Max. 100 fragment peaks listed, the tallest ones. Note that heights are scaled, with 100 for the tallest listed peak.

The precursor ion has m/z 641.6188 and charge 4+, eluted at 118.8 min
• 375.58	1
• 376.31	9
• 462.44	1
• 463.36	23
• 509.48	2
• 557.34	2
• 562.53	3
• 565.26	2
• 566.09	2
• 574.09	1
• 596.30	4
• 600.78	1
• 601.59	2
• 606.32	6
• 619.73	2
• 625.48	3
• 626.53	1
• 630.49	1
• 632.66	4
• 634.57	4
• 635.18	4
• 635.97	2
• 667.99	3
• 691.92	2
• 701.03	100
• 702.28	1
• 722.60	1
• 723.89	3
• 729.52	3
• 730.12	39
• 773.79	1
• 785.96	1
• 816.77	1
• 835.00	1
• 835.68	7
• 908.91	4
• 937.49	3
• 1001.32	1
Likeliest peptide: (tmt)-K(tmt)VDSELPVDEVFGQVSK(tmt) [99%]
Monoisotopic mass: 2562.4514 Da; Share of listed intensity explained: 21%; Taxon: Sparus aurata; Stretches of unproven order: K1-E5, L6-V11
Fragment annotation:
| m/z | ion |
|---|---|
| 376.31 | y1 |
| 463.36 | y2 |
| 509.48 | b5^2 |
| 562.53 | y3 |
| 729.52 | y5-H2O |
| 835.68 | b11^2 |
| 908.91 | b12^2 |
| 937.49 | b13^2 |

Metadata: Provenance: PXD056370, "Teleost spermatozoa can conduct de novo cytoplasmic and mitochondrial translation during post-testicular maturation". The sample material stems from Sparus aurata. FACS-isolated cells or sperm lysed in SDS; FASP tryptic digestion; TMT 6-plex (whole cell) or 10-plex (nuclear) labelling; SCX or high-pH RP fractionation; nanoLC-MS/MS on LTQ-Orbitrap XL (CID/HCD) or Orbitrap Fusion Lumos (SPS-MS3). The proteins were cleaved with trypsin. Fragmentation was done with CID. Low-resolution MS/MS; allow 0.5 m/z on fragment masses.